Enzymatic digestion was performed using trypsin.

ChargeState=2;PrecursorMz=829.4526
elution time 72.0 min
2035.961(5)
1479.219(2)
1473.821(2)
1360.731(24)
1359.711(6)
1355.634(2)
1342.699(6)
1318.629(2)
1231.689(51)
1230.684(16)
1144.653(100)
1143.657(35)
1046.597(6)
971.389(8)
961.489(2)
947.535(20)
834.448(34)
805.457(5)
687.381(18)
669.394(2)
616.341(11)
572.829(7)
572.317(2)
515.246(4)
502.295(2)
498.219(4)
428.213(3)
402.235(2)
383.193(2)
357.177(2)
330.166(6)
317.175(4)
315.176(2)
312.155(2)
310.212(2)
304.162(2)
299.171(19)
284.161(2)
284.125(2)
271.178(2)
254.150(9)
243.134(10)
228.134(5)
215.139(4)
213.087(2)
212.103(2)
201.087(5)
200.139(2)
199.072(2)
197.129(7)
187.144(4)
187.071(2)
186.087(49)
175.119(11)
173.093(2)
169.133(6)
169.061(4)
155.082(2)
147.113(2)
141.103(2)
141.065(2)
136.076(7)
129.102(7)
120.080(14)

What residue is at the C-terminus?
Arginine, symbol R.

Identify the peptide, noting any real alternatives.
ANLESPVLFANVVER
Probability: 99%

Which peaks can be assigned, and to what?
175.12 (y1 +R), 304.16 (y2 +E), 502.30 (y4 +VV), 616.34 (y5 +N), 687.38 (y6 +A), 834.45 (y7 +F), 947.54 (y8 +L), 1046.60 (y9 +V), 1143.66 (y10 +P), 1230.68 (y11 +S), 1359.71 (y12 +E), 186.09 (b2 +AN), 299.17 (b3 +L), 428.21 (b4 +E), 515.25 (b5 +S), 1342.70 (y12-17), 169.06 (b2-17), 498.22 (b5-17), 271.18 (a3), 169.13 (int(PV-28)), 197.13 (int(PV)), 200.14 (int(NL-28)), 215.14 (int(LE-28)), 228.13 (int(NL)), 243.13 (int(LE)), 284.16 (int(SPV)), 310.21 (int(PVL)), 312.16 (int(LES-18)), 330.17 (int(LES)), 357.18 (int(NLE)), 120.08 (Imm-F)

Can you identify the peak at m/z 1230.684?
The m/z 1230.684 peak is y11, meaning the last 11 residues (SPVLFANVVER), charge 1+.

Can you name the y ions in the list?
y1, y2, y4, y5, y6, y7, y8, y9, y10, y11 and y12.

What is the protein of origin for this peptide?
Polyketide synthase protein (SMACR_00527, A0A8S8ZZJ1), residues 826 to 840.